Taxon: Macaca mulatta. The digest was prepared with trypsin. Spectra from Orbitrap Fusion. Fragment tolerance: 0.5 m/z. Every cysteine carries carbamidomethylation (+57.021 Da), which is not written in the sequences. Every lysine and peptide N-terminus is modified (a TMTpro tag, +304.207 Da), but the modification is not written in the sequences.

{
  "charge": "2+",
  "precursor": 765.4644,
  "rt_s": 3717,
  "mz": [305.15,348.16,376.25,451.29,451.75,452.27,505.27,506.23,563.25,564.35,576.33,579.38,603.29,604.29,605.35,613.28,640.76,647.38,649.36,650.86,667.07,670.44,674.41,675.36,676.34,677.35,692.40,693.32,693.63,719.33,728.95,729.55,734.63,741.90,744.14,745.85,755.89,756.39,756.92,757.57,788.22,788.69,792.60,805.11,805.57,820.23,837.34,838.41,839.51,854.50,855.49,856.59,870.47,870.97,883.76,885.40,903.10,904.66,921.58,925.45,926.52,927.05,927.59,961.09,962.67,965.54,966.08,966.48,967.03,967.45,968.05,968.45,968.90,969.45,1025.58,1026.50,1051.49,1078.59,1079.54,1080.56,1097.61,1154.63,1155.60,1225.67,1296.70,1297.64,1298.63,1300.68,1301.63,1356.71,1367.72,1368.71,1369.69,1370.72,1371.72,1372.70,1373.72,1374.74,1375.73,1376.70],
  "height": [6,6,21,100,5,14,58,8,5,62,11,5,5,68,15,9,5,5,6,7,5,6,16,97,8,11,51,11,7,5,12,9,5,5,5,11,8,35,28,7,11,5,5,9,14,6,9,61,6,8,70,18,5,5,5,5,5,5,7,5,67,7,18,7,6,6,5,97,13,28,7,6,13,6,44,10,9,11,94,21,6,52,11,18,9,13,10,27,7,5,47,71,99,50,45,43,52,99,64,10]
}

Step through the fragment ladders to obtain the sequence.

In neutral form, the 2+ precursor at m/z 765.4644 has a mass of 1528.914 Da.

y ladder (C-terminus first), start = water + proton (19.018):
y1 451.29: +432.27 = K(+304.21)
y2 564.35: +113.06 = L/I
y3 692.40: +128.05 = Q
y4 855.49: +163.09 = Y
y5 926.52: +71.03 = A
y6 1025.58: +99.06 = V
y7 1154.63: +129.05 = E
Whole peptide (MH+) minus the last y ion: 375.29 = A with the terminal +304.21

b ladder from the N-terminus, baseline proton = 1.007:
b1 376.25: +375.24 = A with the terminal +304.21
b2 505.27: +129.02 = E
b3 604.29: +99.02 = V
b4 675.36: +71.07 = A
b5 838.41: +163.05 = Y
b6 966.48: +128.07 = Q
b7 1079.54: +113.06 = L/I
Step from the last b ion to MH+ less water: 432.37 = K(+304.21)

AEVAYQIK, calculated mass 1528.911 Da, is the peptide that was matched. Caveat: nothing in these steps tells L from I.

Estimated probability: 99%
Peak assignments: y_1 at 451.29; y_2 at 564.35; y_3 at 692.40; y_4 at 855.49; y_5 at 926.52; y_6 at 1025.58; y_7 at 1154.63; b_1 at 376.25; b_2 at 505.27; b_3 at 604.29; b_4 at 675.36; b_5 at 838.41; b_6 at 966.48; b_7 at 1079.54; y_3-H2O at 674.41; a_1 at 348.16; a_3 at 576.33; a_4 at 647.38; precursor-H2O++ at 756.39; b_2 isotope at 506.23; b_3 isotope at 605.35; b_4 isotope at 676.34; y_3 isotope at 693.32; b_5 isotope at 839.51; y_4 isotope at 856.59; y_6 isotope at 1026.50; b_7 isotope at 1080.56; y_7 isotope at 1155.60